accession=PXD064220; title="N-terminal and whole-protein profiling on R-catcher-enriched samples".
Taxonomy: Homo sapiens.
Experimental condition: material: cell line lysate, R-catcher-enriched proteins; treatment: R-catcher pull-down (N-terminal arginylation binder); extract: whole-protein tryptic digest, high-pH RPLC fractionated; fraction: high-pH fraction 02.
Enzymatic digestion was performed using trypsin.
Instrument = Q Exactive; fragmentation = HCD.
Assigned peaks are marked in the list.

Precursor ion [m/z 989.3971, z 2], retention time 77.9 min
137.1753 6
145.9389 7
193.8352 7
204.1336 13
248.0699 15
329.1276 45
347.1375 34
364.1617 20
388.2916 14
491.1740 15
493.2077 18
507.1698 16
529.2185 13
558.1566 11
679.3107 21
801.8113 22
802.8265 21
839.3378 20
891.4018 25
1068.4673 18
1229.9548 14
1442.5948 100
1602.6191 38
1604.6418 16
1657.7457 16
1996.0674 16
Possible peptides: unassigned
Neutral mass: 1976.780 Da